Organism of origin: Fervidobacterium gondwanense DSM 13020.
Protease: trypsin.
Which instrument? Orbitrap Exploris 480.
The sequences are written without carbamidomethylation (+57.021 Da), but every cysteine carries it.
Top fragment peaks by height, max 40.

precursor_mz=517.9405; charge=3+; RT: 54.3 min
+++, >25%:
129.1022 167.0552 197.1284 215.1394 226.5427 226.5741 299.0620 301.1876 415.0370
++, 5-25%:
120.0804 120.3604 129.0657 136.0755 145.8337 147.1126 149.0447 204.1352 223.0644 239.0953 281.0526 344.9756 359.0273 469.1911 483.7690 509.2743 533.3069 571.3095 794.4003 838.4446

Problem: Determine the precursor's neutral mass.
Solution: It comes to 1550.800 Da, via (m/z − 1.00728) × 3.

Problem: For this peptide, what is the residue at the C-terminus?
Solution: K, lysine.

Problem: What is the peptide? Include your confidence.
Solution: EIEDVKVQFYPGK
Chance of being right: 0.99
Other candidates: none

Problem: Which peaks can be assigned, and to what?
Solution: [(301.19, "y3+"), (129.10, "y1-H2O+"), (215.14, "a2+"), (204.14, "y2+"), (136.08, "immonium Y"), (147.11, "y1+"), (838.44, "y7+"), (120.08, "immonium F"), (533.31, "y9++"), (483.77, "y8++"), (469.19, "b4-H2O+")]